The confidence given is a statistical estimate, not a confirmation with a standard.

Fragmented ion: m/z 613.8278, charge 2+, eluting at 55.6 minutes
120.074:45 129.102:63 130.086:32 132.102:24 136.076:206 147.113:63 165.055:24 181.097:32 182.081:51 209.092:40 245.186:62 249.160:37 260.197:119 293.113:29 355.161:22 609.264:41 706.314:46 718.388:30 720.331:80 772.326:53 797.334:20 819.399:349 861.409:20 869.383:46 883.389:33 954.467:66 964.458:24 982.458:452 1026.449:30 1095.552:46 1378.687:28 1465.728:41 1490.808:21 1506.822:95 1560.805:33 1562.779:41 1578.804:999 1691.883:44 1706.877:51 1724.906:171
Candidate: LPHGADEVYIL
Assignment confidence: 90%
Modified residues: none | Calculated monoisotopic mass: 1225.6343 Da | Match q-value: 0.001 | Species: Homo sapiens | Observed mass: 1225.641 Da
What each peak is: b9 (982.46); b8 (819.40); imm(Y) (136.08); b7 (720.33); a9 (954.47); y2 (245.19); b10 (1095.55); b9-H2O (964.46); y1 (132.10)

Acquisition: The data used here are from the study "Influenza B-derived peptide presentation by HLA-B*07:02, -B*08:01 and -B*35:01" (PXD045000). Source organism: Homo sapiens. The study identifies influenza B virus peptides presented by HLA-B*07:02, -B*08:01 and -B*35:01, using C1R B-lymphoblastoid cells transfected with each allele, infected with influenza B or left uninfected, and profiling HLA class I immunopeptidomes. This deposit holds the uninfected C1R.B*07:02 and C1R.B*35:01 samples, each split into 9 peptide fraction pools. Sample conditions: strain: C1R.B*35:01; material: B-lymphoblastoid cells; genotype: transfected with HLA-B*35:01; treatment: uninfected; extract: HLA class I peptides immunopurified with W6/32 antibody; fraction: pool 6. These peptides were analyzed without prior protease digestion. The instrument was Q Exactive.